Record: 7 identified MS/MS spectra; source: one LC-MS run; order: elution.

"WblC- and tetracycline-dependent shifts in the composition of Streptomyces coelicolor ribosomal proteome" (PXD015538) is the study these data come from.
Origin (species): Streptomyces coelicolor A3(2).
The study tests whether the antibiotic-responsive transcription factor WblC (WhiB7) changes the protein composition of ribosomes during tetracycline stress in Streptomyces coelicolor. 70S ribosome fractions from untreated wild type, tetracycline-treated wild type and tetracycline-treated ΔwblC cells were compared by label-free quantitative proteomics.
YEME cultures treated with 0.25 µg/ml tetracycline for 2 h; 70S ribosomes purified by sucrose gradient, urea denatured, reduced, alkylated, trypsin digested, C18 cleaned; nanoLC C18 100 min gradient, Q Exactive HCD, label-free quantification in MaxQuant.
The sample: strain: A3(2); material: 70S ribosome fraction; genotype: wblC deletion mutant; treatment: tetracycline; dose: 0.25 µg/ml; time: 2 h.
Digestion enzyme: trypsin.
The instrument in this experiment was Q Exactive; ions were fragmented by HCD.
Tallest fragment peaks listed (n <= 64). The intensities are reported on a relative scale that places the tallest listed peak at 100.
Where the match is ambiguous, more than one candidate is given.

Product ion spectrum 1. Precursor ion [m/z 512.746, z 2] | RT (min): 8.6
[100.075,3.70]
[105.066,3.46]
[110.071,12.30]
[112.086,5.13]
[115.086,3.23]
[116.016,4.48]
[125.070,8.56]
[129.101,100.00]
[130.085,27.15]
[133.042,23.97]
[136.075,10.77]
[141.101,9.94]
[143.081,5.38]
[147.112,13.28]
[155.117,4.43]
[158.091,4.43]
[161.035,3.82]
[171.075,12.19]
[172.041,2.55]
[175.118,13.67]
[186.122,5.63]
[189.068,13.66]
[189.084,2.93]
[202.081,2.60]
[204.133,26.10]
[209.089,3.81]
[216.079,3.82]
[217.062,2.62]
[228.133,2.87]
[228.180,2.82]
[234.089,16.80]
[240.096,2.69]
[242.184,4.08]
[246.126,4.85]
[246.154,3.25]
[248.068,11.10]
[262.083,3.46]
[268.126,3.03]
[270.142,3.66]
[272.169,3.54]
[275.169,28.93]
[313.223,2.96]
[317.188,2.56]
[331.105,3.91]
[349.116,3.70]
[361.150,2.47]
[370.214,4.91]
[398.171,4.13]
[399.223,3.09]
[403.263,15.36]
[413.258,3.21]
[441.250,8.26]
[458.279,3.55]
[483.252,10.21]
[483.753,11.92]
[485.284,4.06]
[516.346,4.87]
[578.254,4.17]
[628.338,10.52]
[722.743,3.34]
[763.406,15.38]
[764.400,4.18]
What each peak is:
| m/z | ion |
|---|---|
| 129.101 | y1-18 |
| 130.085 | y1-17 |
| 133.042 | a1 |
| 147.112 | y1 |
| 186.122 | y2-18 |
| 204.133 | y2 |
| 234.089 | a2 |
| 262.083 | b2 |
| 275.169 | y3 |
| 313.223 | internal-IKA |
| 331.105 | b3-18 |
| 349.116 | b3 |
| 361.150 | internal-SC[Carbamidomethyl]I |
| 403.263 | y4 |
| 516.346 | y5 |
| 763.406 | y7 |
Peptide call: C[Carbamidomethyl]TSC[Carbamidomethyl]IKAGK, probability 0.99
Elemental formula: C40H73N13O14S2; Calculated monoisotopic mass: 1023.4841 Da; Cleavages seen: 7 of 8; Species: Streptomyces coelicolor; Residues whose order the peaks leave open: C1-T2

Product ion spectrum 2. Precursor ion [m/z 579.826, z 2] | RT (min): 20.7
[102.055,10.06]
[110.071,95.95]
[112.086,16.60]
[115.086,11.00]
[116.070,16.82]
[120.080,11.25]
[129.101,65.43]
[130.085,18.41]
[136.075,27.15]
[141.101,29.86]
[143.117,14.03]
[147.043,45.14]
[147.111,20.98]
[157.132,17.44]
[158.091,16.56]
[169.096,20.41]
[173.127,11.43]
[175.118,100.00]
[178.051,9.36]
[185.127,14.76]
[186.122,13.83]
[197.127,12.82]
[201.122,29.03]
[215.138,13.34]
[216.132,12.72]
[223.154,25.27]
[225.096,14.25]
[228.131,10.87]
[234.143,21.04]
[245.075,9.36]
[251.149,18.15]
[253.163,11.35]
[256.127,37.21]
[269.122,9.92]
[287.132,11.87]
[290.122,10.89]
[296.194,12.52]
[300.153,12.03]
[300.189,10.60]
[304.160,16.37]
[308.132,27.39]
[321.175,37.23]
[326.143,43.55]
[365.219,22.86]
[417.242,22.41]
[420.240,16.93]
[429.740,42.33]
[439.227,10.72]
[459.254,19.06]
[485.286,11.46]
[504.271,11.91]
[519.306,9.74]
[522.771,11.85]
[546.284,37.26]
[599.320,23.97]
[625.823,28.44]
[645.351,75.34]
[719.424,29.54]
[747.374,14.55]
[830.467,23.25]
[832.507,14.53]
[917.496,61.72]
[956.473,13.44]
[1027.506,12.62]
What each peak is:
| m/z | ion |
|---|---|
| 110.071 | imm(H) |
| 129.101 | y1-18 |
| 130.085 | y1-17 |
| 147.111 | y1 |
| 216.132 | y2-18 |
| 234.143 | y2 |
| 300.189 | internal-TVV |
| 308.132 | b3-18 |
| 321.175 | y3 |
| 326.143 | b3 |
| 420.240 | y4 |
| 439.227 | b4 |
| 485.286 | y9^2 |
| 519.306 | y5 |
| 719.424 | y7 |
| 832.507 | y8 |
Peptide call: TSHITVVVSSK isolated at M+1, probability 0.90
Elemental formula: C50H88N14O17; Calculated monoisotopic mass: 1156.6452 Da; Cleavages seen: 8 of 10; Residues whose order the peaks leave open: T1-S2, T5-V6

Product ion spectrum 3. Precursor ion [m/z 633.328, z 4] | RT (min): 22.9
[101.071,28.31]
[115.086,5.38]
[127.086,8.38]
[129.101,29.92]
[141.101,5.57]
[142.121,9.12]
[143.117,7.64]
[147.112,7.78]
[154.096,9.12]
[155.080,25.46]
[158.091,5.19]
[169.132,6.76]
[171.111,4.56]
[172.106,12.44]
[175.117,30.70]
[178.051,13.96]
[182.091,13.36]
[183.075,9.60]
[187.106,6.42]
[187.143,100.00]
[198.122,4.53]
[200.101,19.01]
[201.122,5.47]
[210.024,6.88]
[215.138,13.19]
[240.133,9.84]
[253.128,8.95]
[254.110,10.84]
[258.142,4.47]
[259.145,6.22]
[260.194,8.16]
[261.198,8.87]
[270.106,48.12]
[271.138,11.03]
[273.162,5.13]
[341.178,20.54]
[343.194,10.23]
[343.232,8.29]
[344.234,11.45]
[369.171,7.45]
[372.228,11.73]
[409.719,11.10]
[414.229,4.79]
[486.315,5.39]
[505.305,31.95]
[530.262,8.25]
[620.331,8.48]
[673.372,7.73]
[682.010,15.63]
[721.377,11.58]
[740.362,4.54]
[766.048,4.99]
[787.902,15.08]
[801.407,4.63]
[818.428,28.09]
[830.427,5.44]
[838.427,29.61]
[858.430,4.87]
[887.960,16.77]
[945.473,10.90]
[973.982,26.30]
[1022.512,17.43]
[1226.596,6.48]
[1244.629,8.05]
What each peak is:
| m/z | ion |
|---|---|
| 101.071 | imm(Q) |
| 127.086 | internal-PG-28 |
| 155.080 | internal-PG |
| 158.091 | y1-17 |
| 172.106 | internal-QA-28 |
| 175.117 | y1 |
| 187.143 | a2 |
| 200.101 | internal-QA |
| 201.122 | internal-VT |
| 215.138 | b2 |
| 240.133 | internal-AAP |
| 270.106 | internal-PGD |
| 271.138 | internal-QAA |
| 343.194 | b3 |
| 369.171 | internal-PGDV |
| 409.719 | y7^2 |
| 414.229 | b4 |
| 505.305 | y4 |
| 620.331 | y5 |
| 682.010 | y19^3 |
| 721.377 | y6 |
| 787.902 | y14^2 |
| 801.407 | y7-17 |
| 818.428 | y7 |
| 838.427 | y15^2 |
| 887.960 | y16^2 |
| 945.473 | y17^2 |
| 973.982 | y18^2 |
| 1022.512 | y19^2 |
| 1244.629 | y11 |
Peptide call: TIQAAPGDVTSSRPVTEPTDTTKR isolated at M+2, probability 0.99
Elemental formula: C105H178N32O40; Calculated monoisotopic mass: 2527.2878 Da; Cleavages seen: 15 of 23; Species: Streptomyces coelicolor; Residues whose order the peaks leave open: T1-I2, S11-R13, P14-E17, T21-K23

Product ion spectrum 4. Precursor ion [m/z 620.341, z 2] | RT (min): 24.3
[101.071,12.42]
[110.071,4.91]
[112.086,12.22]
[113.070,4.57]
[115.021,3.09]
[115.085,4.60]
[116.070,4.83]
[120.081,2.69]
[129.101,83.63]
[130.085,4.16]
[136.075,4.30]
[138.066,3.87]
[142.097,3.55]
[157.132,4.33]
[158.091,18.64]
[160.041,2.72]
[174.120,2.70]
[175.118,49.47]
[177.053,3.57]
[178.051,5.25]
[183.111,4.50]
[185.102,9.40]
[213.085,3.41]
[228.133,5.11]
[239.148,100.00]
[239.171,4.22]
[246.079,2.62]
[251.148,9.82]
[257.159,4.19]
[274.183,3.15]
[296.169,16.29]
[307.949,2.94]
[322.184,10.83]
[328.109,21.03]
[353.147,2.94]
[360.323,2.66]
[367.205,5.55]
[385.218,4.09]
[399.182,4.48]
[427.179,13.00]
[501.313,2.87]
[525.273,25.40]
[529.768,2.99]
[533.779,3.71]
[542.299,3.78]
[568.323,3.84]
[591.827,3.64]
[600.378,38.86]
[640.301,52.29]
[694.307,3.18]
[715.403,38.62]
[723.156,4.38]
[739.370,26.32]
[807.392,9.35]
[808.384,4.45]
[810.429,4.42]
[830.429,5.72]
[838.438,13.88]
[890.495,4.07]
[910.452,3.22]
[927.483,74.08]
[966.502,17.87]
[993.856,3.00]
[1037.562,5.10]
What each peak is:
| m/z | ion |
|---|---|
| 101.071 | imm(Q) |
| 112.086 | imm(R-17) |
| 129.101 | a1 |
| 158.091 | y1-17 |
| 175.118 | y1 |
| 213.085 | internal-PD |
| 228.133 | internal-VQ |
| 257.159 | y2-17 |
| 274.183 | y2 |
| 296.169 | b2-17 |
| 328.109 | internal-PDD |
| 385.218 | y3-17 |
| 427.179 | internal-PDDV |
| 501.313 | y4 |
| 525.273 | b4 |
| 533.779 | y9-17^2 |
| 542.299 | y9^2 |
| 600.378 | y5 |
| 640.301 | b5 |
| 715.403 | y6 |
| 739.370 | b6 |
| 830.429 | y7 |
| 838.438 | b7 |
| 910.452 | y8-17 |
| 927.483 | y8 |
| 966.502 | b8 |
Peptide call: [Carbamidomethyl]-VRPDDVVQVR, probability 0.85; another sequence or form, probability 0.15
Elemental formula: C52H90N18O17; Calculated monoisotopic mass: 1238.6731 Da; Cleavages seen: 9 of 9; Species: Streptomyces coelicolor; Residues whose order the peaks leave open: none

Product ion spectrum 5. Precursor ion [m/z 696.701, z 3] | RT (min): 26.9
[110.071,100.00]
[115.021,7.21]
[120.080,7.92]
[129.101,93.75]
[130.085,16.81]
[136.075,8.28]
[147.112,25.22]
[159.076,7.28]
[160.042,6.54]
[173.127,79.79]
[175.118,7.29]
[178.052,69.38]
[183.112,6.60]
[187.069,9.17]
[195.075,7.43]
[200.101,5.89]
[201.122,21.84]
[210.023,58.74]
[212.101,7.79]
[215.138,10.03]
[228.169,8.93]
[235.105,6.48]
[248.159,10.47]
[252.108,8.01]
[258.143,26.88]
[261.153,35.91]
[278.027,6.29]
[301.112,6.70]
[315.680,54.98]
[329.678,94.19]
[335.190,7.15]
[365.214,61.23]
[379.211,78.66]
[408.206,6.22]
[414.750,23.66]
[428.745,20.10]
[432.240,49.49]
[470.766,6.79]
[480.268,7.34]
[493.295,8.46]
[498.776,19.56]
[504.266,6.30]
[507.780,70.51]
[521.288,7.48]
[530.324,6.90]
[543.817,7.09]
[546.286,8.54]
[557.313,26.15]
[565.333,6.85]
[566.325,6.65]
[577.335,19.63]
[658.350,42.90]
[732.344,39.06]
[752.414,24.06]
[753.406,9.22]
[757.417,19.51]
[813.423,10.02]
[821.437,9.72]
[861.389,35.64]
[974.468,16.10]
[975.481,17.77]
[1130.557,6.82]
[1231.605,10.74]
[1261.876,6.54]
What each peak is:
| m/z | ion |
|---|---|
| 110.071 | imm(H) |
| 129.101 | y1-18 |
| 130.085 | y1-17 |
| 147.112 | y1 |
| 159.076 | internal-TG |
| 173.127 | internal-VT-28 |
| 183.112 | internal-VT-18 |
| 187.069 | internal-EG |
| 201.122 | internal-VT |
| 212.101 | internal-NP |
| 248.159 | y2 |
| 252.108 | b2 |
| 258.143 | internal-VTG |
| 261.153 | b4^2 |
| 301.112 | internal-GEN |
| 329.678 | b5^2 |
| 335.190 | y3 |
| 379.211 | b6^2 |
| 408.206 | b3 |
| 428.745 | b7^2 |
| 432.240 | y4 |
| 493.295 | a4 |
| 498.776 | b9-18^2 |
| 504.266 | b4-17 |
| 507.780 | b9^2 |
| 521.288 | b4 |
| 546.286 | y5 |
| 557.313 | b10^2 |
| 658.350 | b5 |
| 732.344 | y7 |
| 757.417 | b6 |
| 861.389 | y8 |
| 974.468 | y9 |
| 1130.557 | y11 |
| 1231.605 | y12 |
Peptide call: HNRIHVVTGVIEGENPSTK isolated at M+1, probability 0.99
Elemental formula: C89H147N29O29; Calculated monoisotopic mass: 2086.0919 Da; Cleavages seen: 16 of 18; Species: Streptomyces coelicolor; Residues whose order the peaks leave open: H1-N2, G13-E14

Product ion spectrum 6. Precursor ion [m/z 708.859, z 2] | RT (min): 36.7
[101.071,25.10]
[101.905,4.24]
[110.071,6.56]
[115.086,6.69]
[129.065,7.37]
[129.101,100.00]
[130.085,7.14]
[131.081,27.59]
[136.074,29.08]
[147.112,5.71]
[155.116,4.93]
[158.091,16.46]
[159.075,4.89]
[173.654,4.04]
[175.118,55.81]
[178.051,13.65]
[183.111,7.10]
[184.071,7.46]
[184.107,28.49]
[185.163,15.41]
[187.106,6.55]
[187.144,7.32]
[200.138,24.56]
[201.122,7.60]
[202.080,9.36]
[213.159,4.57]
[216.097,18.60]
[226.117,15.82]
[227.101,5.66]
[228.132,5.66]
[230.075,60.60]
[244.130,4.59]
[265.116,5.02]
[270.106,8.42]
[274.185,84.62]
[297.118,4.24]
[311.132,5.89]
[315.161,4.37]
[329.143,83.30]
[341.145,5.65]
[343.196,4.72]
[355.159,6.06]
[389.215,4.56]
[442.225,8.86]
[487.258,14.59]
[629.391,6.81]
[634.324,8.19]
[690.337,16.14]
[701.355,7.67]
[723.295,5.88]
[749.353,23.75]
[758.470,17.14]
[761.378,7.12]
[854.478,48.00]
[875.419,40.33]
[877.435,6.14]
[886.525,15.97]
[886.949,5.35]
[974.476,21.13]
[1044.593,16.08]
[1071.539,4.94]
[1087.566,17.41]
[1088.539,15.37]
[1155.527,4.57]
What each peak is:
| m/z | ion |
|---|---|
| 158.091 | y1-17 |
| 175.118 | y1 |
| 185.163 | internal-VL-28 |
| 202.080 | a2 |
| 213.159 | internal-VL |
| 226.117 | internal-ATA-18 |
| 230.075 | b2 |
| 244.130 | internal-ATA |
| 274.185 | y2 |
| 311.132 | b3-18 |
| 329.143 | b3 |
| 389.215 | y3 |
| 442.225 | b4 |
| 690.337 | y6 |
| 761.378 | y7 |
| 875.419 | y8 |
| 974.476 | y9 |
| 1087.566 | y10 |
Peptide call: NDVLVNATAEDVR isolated at M+1, probability 0.99
Elemental formula: C58H98N18O23; Calculated monoisotopic mass: 1414.7052 Da; Cleavages seen: 9 of 12; Species: Streptomyces coelicolor; Residues whose order the peaks leave open: N1-D2, T8-E10

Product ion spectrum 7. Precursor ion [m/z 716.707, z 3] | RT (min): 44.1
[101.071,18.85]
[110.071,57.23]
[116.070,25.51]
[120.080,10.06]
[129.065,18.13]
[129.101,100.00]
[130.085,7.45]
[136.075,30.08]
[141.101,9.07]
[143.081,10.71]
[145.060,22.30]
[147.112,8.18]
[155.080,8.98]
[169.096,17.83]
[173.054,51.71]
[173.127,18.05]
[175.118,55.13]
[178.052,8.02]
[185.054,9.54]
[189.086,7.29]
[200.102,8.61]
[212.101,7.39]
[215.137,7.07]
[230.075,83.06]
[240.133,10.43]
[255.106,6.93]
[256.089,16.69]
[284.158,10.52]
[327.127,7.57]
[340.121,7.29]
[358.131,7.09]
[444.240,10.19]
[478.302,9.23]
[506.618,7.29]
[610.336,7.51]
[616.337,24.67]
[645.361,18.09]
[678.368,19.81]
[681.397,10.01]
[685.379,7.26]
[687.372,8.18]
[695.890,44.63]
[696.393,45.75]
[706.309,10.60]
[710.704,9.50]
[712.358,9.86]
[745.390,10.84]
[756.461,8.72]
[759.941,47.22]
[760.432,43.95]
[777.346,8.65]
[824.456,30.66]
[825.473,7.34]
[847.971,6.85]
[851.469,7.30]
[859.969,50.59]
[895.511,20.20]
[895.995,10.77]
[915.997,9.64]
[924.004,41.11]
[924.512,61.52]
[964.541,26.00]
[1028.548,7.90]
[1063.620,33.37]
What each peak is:
| m/z | ion |
|---|---|
| 136.075 | imm(Y) |
| 145.060 | a2 |
| 173.054 | b2 |
| 175.118 | y1 |
| 200.102 | internal-AGA |
| 230.075 | b3 |
| 340.121 | b5-18 |
| 358.131 | b5 |
| 645.361 | y11^2 |
| 687.372 | y12-17^2 |
| 695.890 | y12^2 |
| 696.393 | y12^2 13C |
| 710.704 | prec-17^3 |
| 759.941 | y13^2 |
| 824.456 | y14^2 |
| 851.469 | y15-17^2 |
| 859.969 | y15^2 |
| 924.004 | y17^2 |
| 924.512 | y17^2 13C |
Peptide call: DGGAGAAEKTAYVERVVAINR isolated at M+1, probability 0.99
Elemental formula: C91H151N29O31; Calculated monoisotopic mass: 2146.1131 Da; Cleavages seen: 10 of 20; Species: Streptomyces coelicolor; Residues whose order the peaks leave open: D1-G2, A11-N20